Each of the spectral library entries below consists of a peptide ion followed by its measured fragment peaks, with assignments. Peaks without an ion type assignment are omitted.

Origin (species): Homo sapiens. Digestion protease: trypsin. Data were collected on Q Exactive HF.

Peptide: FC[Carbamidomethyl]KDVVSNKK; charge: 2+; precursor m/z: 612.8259
- 120.081 805 = imm(F)
- 129.102 999 = y1-H2O
- 130.086 301 = y1-NH3
- 147.113 334 = y1
- 244.131 74 = internal KD
- 275.207 77 = y2
- 289.131 72 = internal C[Carbamidomethyl]K
- 308.106 257 = b2
- 467.204 79 = b8-NH3++
- 476.281 237 = y4
- 539.288 128 = y9++
- 551.228 65 = b4
- 575.353 123 = y5
- 604.311 77 = precursor-NH3++
- 789.443 354 = y7
- 900.510 57 = y8-NH3
- 917.535 376 = y8
P(correct): 0.99

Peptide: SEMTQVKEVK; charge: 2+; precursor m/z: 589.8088
- 101.071 149 = imm(Q)
- 104.053 253 = imm(M)
- 129.102 615 = y1-H2O
- 130.086 403 = y1-NH3
- 147.113 590 = y1
- 189.087 786 = a2
- 205.101 53 = internal MT-CO
- 212.104 77 = internal TQ-H2O
- 217.082 999 = b2
- 228.172 64 = y2-H2O
- 230.114 74 = internal TQ
- 233.095 63 = internal MT
- 246.182 368 = y2
- 329.181 51 = internal TQV
- 348.123 145 = b3
- 357.213 175 = y3-H2O
- 361.154 59 = internal MTQ
- 375.225 58 = y3
- 416.251 60 = y7++
- 449.175 43 = b4
- 456.279 43 = internal VKEV
- 481.771 139 = y8++
- 503.322 273 = y4
- 581.294 62 = precursor-NH3++
- 602.384 179 = y5
- 676.307 42 = b6
- 712.438 57 = y6-H2O
- 713.415 79 = y6-NH3
- 730.444 206 = y6
- 831.495 466 = y7
- 933.426 164 = b8
- 962.529 362 = y8
- 1032.511 46 = b9
P(correct): 0.99